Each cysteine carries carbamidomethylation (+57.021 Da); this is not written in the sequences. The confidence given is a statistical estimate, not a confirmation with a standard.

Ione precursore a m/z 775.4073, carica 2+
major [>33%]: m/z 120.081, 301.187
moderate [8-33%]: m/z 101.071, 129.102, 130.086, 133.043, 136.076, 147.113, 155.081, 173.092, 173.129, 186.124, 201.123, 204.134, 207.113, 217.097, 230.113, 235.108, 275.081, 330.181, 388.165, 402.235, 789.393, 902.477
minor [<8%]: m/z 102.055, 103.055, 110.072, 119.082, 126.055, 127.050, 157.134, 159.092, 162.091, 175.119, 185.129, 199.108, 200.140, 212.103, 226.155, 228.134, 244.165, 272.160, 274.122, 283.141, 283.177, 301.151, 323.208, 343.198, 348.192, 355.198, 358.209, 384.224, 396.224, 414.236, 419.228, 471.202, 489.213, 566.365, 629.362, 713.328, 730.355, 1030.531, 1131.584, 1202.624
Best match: FSIATQICNITPGK - almost certain
Elemental formula: C68H112N18O21S
Calculated monoisotopic mass: 1548.7970 Da
Precursor mass error: +2.0 ppm
Observed mass: 1548.800 Da
Order taken from the database: F1-S2, N9-I10
Peak labels:
- imm(Q), 101.07
- imm(F), 120.08
- y1-H2O+, 129.10
- y1-NH3+, 130.09
- imm(C(cam)), 133.04
- y1+, 147.11
- internal PG, 155.08
- internal IA-CO, 157.13
- internal AT, 173.09
- internal SI-CO, 173.13
- internal IA, 185.13
- y2-H2O+, 186.12
- internal TP, 199.11
- internal NI-CO, 200.14
- internal SI, 201.12
- y2+, 204.13
- a2+, 207.11
- internal TQ-H2O, 212.10
- b2-H2O+, 217.10
- internal NI, 228.13
- internal TQ, 230.11
- b2+, 235.11
- internal SIA, 272.16
- internal IC, 274.12
- internal CN, 275.08
- internal ATQ-H2O, 283.14
- y3-H2O+, 283.18
- internal ATQ, 301.15
- y3+, 301.19
- b3-H2O+, 330.18
- internal TQI, 343.20
- b3+, 348.19
- y4-H2O+, 384.22
- internal ICN, 388.17
- y4+, 402.24
- internal IATQ, 414.24
- b4+, 419.23
- internal CNIT, 489.21
- y6+, 629.36
- y7+, 789.39
- y8+, 902.48
- y9+, 1030.53
- y10+, 1131.58
- y11+, 1202.62

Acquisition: The sample originates from Rattus norvegicus. Conditions of this sample: method: nanoLC-MS/MS, data-dependent acquisition, label-free. Cleavage enzyme: trypsin.